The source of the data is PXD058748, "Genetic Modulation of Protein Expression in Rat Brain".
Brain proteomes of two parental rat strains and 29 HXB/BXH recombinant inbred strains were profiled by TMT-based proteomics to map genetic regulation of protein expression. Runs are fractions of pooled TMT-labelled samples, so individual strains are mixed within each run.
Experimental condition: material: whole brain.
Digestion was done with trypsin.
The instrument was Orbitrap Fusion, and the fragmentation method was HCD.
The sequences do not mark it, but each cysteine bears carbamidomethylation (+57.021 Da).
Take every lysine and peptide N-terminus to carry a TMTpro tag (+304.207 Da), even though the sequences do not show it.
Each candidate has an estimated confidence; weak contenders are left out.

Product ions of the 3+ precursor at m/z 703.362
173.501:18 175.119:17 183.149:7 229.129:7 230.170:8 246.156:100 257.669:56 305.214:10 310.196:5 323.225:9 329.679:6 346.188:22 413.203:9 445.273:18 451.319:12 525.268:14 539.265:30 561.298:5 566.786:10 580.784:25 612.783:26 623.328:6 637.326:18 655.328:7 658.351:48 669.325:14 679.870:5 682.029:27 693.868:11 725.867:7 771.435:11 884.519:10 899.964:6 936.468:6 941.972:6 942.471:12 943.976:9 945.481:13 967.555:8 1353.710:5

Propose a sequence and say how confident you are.
RDDNSGQM[+15.9949]LLPLSDAR
Confidence: 99%

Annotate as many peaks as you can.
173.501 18 ?
175.119 17 y1
183.149 7 ?
229.129 7 y2-NH3
230.170 8 ?
246.156 100 y2
257.669 56 ?
305.214 10 whole tag
310.196 5 ?
323.225 9 ?
329.679 6 y6^2
346.188 22 b3^2
413.203 9 internal PLSD
445.273 18 ?
451.319 12 ?
525.268 14 ?
539.265 30 b7^2
561.298 5 y5
566.786 10 ?
580.784 25 ?
612.783 26 b8^2
623.328 6 ?
637.326 18 ?
655.328 7 ?
658.351 48 y6
669.325 14 b9^2
679.870 5 ?
682.029 27 parent-CH4SO^3
693.868 11 ?
725.867 7 b10^2
771.435 11 y7
884.519 10 y8
899.964 6 ?
936.468 6 ?
941.972 6 ?
942.471 12 ?
943.976 9 ?
945.481 13 ?
967.555 8 y9-CH4SO
1353.710 5 y13-CH4SO

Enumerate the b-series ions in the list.
b3, b7, b8, b9 and b10.

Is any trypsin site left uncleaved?
1: after R1.

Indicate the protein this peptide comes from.
Plectin (Plec, P30427), residues 4006 to 4021.